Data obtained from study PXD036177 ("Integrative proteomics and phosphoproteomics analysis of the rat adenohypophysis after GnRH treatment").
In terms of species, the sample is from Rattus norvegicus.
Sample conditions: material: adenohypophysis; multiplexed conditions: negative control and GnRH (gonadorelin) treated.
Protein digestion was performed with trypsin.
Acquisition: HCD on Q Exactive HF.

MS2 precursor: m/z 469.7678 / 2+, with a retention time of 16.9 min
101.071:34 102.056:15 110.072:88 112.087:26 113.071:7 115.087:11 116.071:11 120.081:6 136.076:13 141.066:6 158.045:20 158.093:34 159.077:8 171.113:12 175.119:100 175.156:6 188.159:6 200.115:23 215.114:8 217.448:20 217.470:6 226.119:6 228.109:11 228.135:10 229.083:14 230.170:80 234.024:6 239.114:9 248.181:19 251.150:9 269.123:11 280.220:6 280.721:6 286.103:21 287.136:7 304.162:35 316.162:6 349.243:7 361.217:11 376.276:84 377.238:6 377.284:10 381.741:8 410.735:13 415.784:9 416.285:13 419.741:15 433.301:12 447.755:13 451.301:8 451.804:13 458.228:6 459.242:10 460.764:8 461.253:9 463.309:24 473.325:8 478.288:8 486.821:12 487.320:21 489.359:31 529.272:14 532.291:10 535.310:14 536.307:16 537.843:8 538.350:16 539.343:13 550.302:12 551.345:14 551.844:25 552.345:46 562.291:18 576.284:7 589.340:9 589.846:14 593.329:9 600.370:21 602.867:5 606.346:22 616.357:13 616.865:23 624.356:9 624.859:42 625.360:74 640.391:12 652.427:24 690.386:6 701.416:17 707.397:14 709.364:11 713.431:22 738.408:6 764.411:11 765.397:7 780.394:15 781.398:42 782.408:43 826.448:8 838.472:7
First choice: [+229.1629]-FTGATGR (98%)
Share of listed intensity explained: 21% | Bond coverage: 6 of 6 | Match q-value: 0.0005 | Precursor neutral mass: 937.521 Da | Stretches of unproven order: none
Labelled peaks: 112.09 imm. R-NH3 | 120.08 imm. F | 158.09 y1-NH3+ | 175.12 y1+ | 215.11 y2-NH3+ | 230.17 intact tag | 316.16 y3-NH3+ | 349.24 a1+ | 377.24 b1+ | 460.76 p-H2O++ | 461.25 y5+ | 478.29 b2+ | 535.31 b3+ | 562.29 y6+ | 606.35 b4+ | 707.40 b5+ | 764.41 b6+